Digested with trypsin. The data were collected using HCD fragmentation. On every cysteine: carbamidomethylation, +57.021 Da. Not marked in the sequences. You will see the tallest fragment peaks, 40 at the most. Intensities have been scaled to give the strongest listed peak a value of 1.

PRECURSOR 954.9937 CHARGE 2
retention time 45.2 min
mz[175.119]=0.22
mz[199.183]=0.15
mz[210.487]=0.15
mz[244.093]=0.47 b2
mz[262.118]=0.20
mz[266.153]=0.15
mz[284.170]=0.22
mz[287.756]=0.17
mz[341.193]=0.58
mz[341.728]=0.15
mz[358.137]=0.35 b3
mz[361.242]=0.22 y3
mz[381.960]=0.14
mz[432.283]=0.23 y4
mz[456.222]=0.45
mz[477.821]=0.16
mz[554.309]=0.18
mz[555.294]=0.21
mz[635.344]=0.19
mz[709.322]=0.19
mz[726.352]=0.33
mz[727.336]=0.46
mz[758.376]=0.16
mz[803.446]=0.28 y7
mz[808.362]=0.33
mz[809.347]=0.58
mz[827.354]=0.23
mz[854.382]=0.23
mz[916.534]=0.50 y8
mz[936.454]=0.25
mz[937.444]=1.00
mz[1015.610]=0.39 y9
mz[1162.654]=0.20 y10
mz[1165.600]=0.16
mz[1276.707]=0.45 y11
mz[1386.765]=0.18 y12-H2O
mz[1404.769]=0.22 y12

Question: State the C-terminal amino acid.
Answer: Lysine [K].

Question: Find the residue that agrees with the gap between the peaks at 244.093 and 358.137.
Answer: A residue mass of 114.043, that of asparagine (N), matches the observed gap of 114.044.

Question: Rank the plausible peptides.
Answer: NENFQNFVLEEIATIK (99%)

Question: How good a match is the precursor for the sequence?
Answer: From the calculated m/z, 954.9887, an error of +5.2 ppm follows.

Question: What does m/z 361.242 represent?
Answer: The m/z 361.242 peak is y3, meaning the last 3 residues (TIK), charge 1+.